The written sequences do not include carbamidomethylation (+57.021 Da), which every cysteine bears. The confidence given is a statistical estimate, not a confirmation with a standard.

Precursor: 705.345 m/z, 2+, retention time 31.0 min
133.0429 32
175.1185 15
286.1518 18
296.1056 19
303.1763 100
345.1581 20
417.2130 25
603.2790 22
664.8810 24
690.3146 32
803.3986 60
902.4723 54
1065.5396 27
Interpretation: ALCYVISGQDQR
Match probability: 99%
Next best: n/a
Molecular formula: C59H96N18O20S; Bonds covered: 7 of 11; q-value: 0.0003; Protein: Microtubule-associated protein 1S (MAP1S, Q66K74); Location: 973-984
Fragment annotation:
ion	m/z
immonium C(cam)	133.0429
y1	175.1185
y2-NH3	286.1518
y2	303.1763
b3	345.1581
y5	603.2790
y6	690.3146
y7	803.3986
y8	902.4723

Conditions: The material is from Homo sapiens. Conditions of this sample: material: cell lysate immunoprecipitate; genotype: stable Flag-TfR1 expression; treatment: anti-Flag pull-down (bait Flag-TfR1); extract: anti-Flag immunoprecipitation, gel-excised tryptic digest. Digestion protease: trypsin. Which instrument and fragmentation? Q Exactive and HCD.